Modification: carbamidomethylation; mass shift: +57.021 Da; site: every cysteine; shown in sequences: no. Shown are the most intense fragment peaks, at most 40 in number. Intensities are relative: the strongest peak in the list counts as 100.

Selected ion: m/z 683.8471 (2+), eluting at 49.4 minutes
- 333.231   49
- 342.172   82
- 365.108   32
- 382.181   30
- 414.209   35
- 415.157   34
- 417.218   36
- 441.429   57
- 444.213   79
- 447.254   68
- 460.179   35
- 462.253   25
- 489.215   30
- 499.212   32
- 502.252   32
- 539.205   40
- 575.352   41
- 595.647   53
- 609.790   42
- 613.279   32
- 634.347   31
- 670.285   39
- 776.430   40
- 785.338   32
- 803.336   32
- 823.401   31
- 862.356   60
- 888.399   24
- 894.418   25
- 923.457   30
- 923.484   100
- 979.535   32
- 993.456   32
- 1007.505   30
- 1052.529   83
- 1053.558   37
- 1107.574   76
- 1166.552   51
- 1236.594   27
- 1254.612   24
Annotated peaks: 462.25 = y4; 776.43 = y7; 923.48 = y8; 1052.53 = y9; 1166.55 = y10; 444.21 = b4; 1236.59 = y11-NH3; 888.40 = b8-NH3
Candidate peptides:
#1 LSNEFSNISEVK (high, 90%)
Elemental formula: C59H95N15O22
Theoretical neutral mass: 1365.6776 Da
Explained intensity: 25%
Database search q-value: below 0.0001
Taxon: Flavobacterium johnsoniae
Neutral mass: 1365.680 Da
Order not fixed by the main ion series: L1-S2, S6-I8, S9-K12

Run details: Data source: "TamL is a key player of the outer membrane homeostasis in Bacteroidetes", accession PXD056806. The sample material stems from Flavobacterium johnsoniae. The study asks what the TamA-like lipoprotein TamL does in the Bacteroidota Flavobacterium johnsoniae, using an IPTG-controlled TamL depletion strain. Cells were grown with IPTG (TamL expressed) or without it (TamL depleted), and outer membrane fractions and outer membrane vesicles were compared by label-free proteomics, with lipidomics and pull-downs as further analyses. Conditions of this sample: medium: CYE medium. Digestion was done with trypsin. The instrument used was timsTOF Pro.